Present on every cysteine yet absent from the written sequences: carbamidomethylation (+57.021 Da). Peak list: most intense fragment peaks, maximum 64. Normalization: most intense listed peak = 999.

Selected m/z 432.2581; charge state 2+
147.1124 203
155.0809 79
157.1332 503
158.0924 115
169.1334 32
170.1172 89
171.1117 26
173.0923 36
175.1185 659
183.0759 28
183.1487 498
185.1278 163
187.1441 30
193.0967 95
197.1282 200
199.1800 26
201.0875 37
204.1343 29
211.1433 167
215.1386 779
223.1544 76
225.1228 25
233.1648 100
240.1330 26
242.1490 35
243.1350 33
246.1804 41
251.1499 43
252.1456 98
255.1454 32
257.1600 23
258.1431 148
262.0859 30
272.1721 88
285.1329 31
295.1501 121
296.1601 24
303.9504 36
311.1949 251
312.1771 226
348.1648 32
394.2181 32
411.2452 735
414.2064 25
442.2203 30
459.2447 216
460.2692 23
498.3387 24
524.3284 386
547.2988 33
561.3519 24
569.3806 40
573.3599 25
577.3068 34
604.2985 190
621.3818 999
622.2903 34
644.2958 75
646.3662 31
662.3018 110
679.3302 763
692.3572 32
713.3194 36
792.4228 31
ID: EIPIVHR (confidence 0.50); or ELPIVHR (confidence 0.50)
I/L variants: identical fragment masses.
Precursor neutral mass: 862.502 Da
Matched peaks (best match): y5 = 621.3818, a2 = 215.1386, y3 = 411.2452, y1 = 175.1185, int(IP-CO) = 183.1487, y4 = 524.3284, y5 2+ = 311.1949, y2 = 312.1771, int(IP) = 211.1433, y2-NH3 = 295.1501, y1-NH3 = 158.0924, b2 = 243.1350, y3-NH3 = 394.2181, b2-H2O = 225.1228

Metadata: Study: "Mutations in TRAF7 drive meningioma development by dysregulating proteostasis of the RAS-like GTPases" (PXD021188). Material from Homo sapiens was analysed. The sample: material: primary meningeal cells; extract: tryptic digest, total proteome. Enzymatic digestion was performed using trypsin. Recorded on Q Exactive HF.